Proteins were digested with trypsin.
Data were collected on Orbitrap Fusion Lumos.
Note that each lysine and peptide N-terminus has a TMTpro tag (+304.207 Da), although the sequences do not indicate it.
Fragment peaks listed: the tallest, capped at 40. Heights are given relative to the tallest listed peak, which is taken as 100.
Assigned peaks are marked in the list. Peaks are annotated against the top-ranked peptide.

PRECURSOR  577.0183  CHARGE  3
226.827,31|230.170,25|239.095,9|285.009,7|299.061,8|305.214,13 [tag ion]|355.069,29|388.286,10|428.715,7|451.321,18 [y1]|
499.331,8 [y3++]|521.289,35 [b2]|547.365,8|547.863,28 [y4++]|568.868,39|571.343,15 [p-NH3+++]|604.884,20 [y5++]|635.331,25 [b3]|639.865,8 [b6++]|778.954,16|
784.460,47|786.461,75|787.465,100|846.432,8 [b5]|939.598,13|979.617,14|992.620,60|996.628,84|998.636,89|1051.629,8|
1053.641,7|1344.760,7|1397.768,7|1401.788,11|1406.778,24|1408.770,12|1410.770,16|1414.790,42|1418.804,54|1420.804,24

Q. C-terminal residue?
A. Lysine (K)

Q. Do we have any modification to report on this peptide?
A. Modifications to report: none.

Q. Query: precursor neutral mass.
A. That works out to 1728.033 Da: (m/z − 1.00728) × 3.

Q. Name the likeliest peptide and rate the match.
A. TDNPNKK
Confidence: 0.99

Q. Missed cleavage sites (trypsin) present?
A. 1 (after K6).

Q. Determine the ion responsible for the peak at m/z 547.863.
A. Ion: y4++. m/z: 547.863. Corresponds to the last 4 residues (PNKK), charge 2+.

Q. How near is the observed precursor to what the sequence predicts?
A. Calc. m/z 577.0190, error -1.2 ppm.